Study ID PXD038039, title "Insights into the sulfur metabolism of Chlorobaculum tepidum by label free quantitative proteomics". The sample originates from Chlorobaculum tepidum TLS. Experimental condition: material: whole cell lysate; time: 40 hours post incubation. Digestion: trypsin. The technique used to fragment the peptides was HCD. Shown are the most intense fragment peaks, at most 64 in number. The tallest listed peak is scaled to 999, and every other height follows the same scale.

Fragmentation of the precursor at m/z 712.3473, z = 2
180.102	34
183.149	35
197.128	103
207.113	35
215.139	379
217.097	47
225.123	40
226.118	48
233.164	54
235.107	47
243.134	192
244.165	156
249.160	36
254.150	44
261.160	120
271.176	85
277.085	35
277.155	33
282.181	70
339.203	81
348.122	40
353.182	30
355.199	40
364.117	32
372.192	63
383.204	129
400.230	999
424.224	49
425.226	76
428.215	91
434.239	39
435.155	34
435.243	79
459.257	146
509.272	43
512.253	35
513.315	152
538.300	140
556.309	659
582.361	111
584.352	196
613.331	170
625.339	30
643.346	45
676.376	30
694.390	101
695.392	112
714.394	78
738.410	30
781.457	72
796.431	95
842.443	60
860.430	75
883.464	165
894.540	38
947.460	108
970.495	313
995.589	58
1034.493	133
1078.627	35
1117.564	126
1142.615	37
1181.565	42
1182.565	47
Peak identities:
- y4, 400.230
- y5, 513.315
- y6, 584.352
- y8, 860.430
- y9, 947.460
- y10, 1034.493
- y11, 1181.565
- b2, 243.134
- y4-NH3, 383.204
- y8-CH4SO, 796.431
- y9-CH4SO, 883.464
- y10-CH4SO, 970.495
- y11-CH4SO, 1117.564
- b2-H2O, 225.123
- b3-H2O, 372.192
- a2, 215.139
- internal PGA, 226.118
- internal AIP, 282.181
- internal AIPG, 339.203
- internal M[+15.9949]EA, 348.122
- internal SM[+15.9949]E, 364.117
- internal SM[+15.9949]EA, 435.155
- y11 M+1, 1182.565
Peptide: ELFSSM[+15.9949]EAIPGAR
Confidence: near certain, 99%
Elemental formula: C61H98N16O21S; Calculated monoisotopic mass: 1422.6813 Da; Share of listed intensity explained: 52%; Backbone bonds with an ion: 7 of 12; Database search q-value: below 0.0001; Protein's organism: Chlorobaculum tepidum; Stretches of unproven order: E1-L2, M6-E7, P10-R13